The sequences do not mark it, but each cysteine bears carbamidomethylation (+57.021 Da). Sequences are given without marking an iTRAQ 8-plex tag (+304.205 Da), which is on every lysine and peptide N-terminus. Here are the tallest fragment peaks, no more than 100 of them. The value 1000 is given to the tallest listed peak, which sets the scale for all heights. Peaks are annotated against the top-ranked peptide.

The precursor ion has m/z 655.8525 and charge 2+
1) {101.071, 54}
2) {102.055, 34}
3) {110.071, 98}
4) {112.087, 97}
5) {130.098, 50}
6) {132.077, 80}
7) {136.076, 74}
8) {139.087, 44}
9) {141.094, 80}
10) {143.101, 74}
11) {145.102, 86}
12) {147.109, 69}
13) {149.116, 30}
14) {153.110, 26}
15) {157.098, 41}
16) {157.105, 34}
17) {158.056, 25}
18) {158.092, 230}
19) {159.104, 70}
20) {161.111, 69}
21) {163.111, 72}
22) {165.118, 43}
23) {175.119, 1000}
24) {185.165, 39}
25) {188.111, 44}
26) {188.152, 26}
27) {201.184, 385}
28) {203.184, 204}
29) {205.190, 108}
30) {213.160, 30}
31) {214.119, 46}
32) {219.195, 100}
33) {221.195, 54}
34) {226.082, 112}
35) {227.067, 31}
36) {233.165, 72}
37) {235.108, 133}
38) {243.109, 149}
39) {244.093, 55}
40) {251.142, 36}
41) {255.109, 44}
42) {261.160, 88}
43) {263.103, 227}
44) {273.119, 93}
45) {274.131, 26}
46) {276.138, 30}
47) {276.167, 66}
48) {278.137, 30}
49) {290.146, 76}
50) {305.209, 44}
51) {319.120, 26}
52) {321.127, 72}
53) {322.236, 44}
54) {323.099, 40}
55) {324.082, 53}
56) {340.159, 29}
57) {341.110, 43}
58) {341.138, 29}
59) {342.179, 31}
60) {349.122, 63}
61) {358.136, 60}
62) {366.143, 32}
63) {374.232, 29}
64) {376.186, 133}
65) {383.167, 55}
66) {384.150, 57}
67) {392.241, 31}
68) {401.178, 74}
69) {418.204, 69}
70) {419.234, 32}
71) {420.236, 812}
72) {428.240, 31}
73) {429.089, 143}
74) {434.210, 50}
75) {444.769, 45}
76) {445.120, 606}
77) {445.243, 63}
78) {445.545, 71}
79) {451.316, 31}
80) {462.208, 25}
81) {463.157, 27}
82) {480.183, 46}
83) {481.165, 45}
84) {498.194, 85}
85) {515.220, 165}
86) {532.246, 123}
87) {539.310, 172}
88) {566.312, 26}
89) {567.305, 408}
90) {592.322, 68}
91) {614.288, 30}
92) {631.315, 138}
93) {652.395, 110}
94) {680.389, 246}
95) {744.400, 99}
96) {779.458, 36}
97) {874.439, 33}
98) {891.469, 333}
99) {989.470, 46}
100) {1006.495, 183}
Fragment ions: 175.119 -> y1 +R, 290.146 -> y2 +D, 418.204 -> y3 +Q, 532.246 -> y4 +N, 631.315 -> y5 +V, 744.400 -> y6 +L, 891.469 -> y7 +F, 420.236 -> b1 +D, 567.305 -> b2 +F, 680.389 -> b3 +L, 779.458 -> b4 +V, 157.105 -> y1-H2O, 158.092 -> y1-NH3, 273.119 -> y2-NH3, 401.178 -> y3-NH3, 515.220 -> y4-NH3, 614.288 -> y5-NH3, 874.439 -> y7-NH3, 392.241 -> a1, 539.310 -> a2, 652.395 -> a3, 185.165 -> int. LV-CO, 213.160 -> int. LV, 214.119 -> int. VN, 233.165 -> int. FL-CO, 243.109 -> int. NQ, 244.093 -> int. QD, 261.160 -> int. FL, 342.179 -> int. VNQ, 358.136 -> int. NQD, 101.071 -> imm(Q), 112.087 -> imm(R-NH3), 305.209 -> whole tag
Suggested sequence: DFLVNQDR (prob. 99%)
Modifications: only the fixed ones
Cleavages seen: 7 of 7
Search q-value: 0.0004
Measured neutral mass: 1309.690 Da

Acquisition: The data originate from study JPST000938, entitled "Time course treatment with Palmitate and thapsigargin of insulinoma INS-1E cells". The sample derives from Rattus rattus. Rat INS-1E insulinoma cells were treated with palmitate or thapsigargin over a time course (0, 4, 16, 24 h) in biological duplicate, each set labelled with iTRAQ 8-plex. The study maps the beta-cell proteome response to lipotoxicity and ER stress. The sample: material: INS-1E insulinoma cells; strain: INS-1E. The protease here was trypsin. Instrument: LTQ Orbitrap Velos, HCD.